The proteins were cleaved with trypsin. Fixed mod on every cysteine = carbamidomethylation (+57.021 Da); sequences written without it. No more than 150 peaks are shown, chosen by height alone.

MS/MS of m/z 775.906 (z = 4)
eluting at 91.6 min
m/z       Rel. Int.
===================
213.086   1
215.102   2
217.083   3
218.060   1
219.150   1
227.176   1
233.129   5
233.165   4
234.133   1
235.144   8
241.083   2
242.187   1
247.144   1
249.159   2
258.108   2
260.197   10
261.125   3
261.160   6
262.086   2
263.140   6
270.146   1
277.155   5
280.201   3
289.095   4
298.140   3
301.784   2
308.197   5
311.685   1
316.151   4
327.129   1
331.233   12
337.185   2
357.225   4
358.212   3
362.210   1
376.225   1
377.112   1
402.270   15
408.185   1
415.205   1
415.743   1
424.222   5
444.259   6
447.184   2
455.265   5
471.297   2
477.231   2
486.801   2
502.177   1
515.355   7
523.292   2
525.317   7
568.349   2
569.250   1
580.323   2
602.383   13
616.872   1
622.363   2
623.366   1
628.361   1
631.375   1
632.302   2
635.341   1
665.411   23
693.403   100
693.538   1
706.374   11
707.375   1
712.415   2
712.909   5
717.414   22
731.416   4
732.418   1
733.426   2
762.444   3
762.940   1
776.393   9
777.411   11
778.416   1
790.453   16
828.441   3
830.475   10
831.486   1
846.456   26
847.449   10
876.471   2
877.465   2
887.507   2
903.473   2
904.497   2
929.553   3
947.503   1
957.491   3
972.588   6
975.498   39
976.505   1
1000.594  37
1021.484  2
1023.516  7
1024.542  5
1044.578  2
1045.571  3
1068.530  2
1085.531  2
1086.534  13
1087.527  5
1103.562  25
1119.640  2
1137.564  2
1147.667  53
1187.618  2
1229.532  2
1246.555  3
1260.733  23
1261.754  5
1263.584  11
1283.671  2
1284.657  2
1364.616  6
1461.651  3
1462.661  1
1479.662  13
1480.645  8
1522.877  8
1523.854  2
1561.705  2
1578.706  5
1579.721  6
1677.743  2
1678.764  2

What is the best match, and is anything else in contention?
{"LSRPAPAPPIFLYVVDTCQEEDSLAALK": 0.99}

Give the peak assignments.
215.102: VD internal; 217.083: DT internal; 233.165: IF-CO internal; 235.144: YV-CO internal; 242.187: y2-H2O; 249.159: LY-CO internal; 258.108: QE internal; 260.197: y2; 261.160: IF internal; 262.086: TC internal; 263.140: YV internal; 277.155: LY internal; 289.095: CQ internal; 298.140: VDT-H2O internal; 308.197: PPI internal; 311.685: b6^2; 316.151: VDT internal; 331.233: y3; 337.185: PAPA internal; 357.225: b3; 358.212: PIF internal; 362.210: YVV internal; 376.225: LYV internal; 377.112: DTC internal; 402.270: y4; 424.222: FLY internal; 444.259: b9^2; 455.265: PPIF internal; 471.297: PIFL internal; 477.231: YVVD internal; 502.177: QEED internal; 515.355: y5; 523.292: FLYV internal; 525.317: b5; 568.349: PPIFL internal; 602.383: y6; 622.363: b6; 623.366: b6 M+1; 632.302: y11^2; 665.411: a7; 693.403: b7; 712.415: b13^2; 717.414: y7; 731.416: PPIFLY internal; 732.418: PPIFLY internal M+1; 733.426: PIFLYV internal; 790.453: b8; 828.441: y8-H2O; 846.456: y8; 887.507: b9; 957.491: y9-H2O; 975.498: y9; 976.505: y9 M+1; 1000.594: b10; 1085.531: y10-H2O; 1086.534: y10-NH3; 1103.562: y10; 1147.667: b11; 1246.555: y11-NH3; 1260.733: b12; 1263.584: y11; 1364.616: y12; 1461.651: y13-H2O; 1462.661: y13-H2O M+1; 1479.662: y13; 1522.877: b14; 1561.705: y14-NH3; 1578.706: y14; 1579.721: y14 M+1

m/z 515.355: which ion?
The peak at m/z 515.355 is y5: the last 5 residues (LAALK), charge 1+.